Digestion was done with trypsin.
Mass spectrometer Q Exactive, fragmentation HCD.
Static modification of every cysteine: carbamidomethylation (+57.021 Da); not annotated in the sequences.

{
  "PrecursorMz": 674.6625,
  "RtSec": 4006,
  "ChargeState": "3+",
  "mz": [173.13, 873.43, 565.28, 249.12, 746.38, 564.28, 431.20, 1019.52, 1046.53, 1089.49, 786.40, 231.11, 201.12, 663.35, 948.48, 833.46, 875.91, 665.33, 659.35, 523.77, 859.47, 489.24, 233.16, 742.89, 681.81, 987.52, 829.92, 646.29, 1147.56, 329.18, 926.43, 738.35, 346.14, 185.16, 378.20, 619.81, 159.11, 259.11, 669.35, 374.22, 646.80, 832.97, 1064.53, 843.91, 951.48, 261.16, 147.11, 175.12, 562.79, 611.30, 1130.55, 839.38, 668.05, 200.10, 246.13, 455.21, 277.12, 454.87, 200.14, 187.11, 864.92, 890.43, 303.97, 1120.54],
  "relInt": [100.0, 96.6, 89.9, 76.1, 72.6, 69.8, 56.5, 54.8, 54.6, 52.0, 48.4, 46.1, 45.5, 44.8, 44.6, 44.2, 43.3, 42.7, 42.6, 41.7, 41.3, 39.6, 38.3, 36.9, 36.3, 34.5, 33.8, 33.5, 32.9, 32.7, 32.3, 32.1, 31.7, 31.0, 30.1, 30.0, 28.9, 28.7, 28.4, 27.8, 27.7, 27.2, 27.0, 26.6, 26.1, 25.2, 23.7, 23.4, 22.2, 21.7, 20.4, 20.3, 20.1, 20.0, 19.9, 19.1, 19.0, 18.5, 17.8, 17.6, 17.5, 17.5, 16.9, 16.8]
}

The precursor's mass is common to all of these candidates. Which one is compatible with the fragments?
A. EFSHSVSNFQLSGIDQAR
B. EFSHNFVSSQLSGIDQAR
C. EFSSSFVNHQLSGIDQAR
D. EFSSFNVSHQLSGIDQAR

C, that is, EFSSSFVNHQLSGIDQAR. Ion matches (b and y): 10 for A, 11 for B, 15 for C and 12 for D.

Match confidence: 99%
Matched peaks: 175.12: y1; 249.12: a2; 259.11: b2-H2O; 277.12: b2; 346.14: b3-H2O; 374.22: y3; 489.24: y4; 562.79: y10²⁺; 611.30: y11-NH3²⁺; 619.81: y11²⁺; 659.35: y6; 669.35: y12²⁺; 742.89: y13²⁺; 746.38: y7; 786.40: y14²⁺; 829.92: y15²⁺; 859.47: y8; 864.92: y16-NH3²⁺; 873.43: y16²⁺; 987.52: y9
Further peaks fit a co-eluting peptide: SIQADGLVWGSSK, 2+, precursor 674.35. Ions: 147.11: y1; 201.12: b2; 329.18: b3; 378.20: y4; 564.28: y5; 663.35: y6; 833.46: y8; 948.48: y9; 1019.52: y10